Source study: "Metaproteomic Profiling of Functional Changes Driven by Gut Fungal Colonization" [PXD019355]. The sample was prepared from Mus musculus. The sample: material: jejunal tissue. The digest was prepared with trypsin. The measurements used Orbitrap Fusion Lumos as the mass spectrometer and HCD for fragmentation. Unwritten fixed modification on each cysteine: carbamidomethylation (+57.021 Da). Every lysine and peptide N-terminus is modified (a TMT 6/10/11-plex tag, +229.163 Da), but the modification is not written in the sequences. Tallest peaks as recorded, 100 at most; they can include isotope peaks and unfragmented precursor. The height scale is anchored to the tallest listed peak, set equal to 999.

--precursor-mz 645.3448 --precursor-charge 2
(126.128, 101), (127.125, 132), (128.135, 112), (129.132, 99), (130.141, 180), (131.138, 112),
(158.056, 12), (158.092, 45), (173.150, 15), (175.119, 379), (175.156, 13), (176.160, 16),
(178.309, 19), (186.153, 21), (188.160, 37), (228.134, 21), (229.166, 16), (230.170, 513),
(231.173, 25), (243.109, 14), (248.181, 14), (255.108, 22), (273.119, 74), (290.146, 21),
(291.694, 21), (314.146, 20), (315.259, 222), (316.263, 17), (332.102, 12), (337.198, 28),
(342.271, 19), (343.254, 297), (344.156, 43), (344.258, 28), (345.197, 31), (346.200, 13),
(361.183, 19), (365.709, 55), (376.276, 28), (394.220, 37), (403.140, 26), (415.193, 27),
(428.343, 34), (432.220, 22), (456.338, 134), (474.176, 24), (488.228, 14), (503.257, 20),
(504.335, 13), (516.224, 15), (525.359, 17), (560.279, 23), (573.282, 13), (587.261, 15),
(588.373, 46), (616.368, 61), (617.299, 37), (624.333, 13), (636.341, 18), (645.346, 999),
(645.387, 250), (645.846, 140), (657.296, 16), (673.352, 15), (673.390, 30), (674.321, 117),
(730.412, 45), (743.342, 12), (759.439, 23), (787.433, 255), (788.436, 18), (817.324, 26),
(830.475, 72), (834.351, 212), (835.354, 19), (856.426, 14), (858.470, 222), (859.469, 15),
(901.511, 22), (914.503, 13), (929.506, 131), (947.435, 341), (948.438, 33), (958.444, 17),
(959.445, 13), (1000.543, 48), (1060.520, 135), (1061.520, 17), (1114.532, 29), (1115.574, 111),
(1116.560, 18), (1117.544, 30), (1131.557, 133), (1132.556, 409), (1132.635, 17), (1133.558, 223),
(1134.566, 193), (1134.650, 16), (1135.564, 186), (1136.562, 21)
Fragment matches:
126.128,tag reporter
127.125,tag reporter
128.135,tag reporter
129.132,tag reporter
130.141,tag reporter
131.138,tag reporter
158.092,y1-NH3
175.119,y1
230.170,intact tag
231.173,intact tag 13C
243.109,int GGGA
273.119,y2-NH3
290.146,y2
315.259,a1
316.263,a1 13C
332.102,int CGGG
343.254,b1
344.156,y3-NH3
344.258,b1 13C
361.183,y3
415.193,y4-NH3
428.343,a2
432.220,y4
456.338,b2
503.257,y5
560.279,y6
588.373,a3
616.368,b3
617.299,y7
636.341,precursor-H2O^2
645.346,precursor^2
645.846,precursor^2 13C
657.296,y8-NH3
673.390,b4
674.321,y8
730.412,b5
759.439,a6
787.433,b6
788.436,b6 13C
817.324,y9-NH3
830.475,a7
834.351,y9
835.354,y9 13C
858.470,b7
859.469,b7 13C
901.511,a8
929.506,b8
947.435,y10
948.438,y10 13C
1000.543,b9
1115.574,b10
ID: LLCGGGAAADR
Chance of being right: 99%
PTMs: only the fixed ones
Calculated mass: 1288.6761 Da
Explained intensity: 71%
Backbone bonds with an ion: 10 of 10
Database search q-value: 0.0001
Measured neutral mass: 1288.675 Da